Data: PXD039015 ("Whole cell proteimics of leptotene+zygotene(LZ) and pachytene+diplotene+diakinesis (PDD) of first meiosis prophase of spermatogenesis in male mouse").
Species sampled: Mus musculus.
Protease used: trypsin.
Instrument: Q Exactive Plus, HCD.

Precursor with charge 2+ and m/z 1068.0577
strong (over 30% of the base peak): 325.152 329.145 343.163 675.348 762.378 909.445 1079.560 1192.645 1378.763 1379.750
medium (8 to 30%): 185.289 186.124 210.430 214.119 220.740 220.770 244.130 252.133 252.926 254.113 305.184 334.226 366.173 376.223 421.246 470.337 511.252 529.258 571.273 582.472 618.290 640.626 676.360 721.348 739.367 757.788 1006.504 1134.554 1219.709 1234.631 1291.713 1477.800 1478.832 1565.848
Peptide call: DLPSSASVSVLGLFSPAMASAK
Estimated probability: 0.99
Not ruled out: none close
Bonds covered: 11 of 21
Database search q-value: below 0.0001
Source protein: Thioredoxin domain-containing protein 16 (Txndc16, Q7TN22)
Position in protein: 521-542
Protein's organism: Mus musculus
Stretches of unproven order: D1-A6, G12-L13, P16-M18, S20-K22
Fragment assignments: 305.184 [y3], 376.223 [y4], 675.348 [y7], 762.378 [y8], 909.445 [y9], 1079.560 [y11], 1192.645 [y12], 1291.713 [y13], 1378.763 [y14], 1477.800 [y15], 571.273 [b6], 739.367 [b8-18], 343.163 [internal PSSA]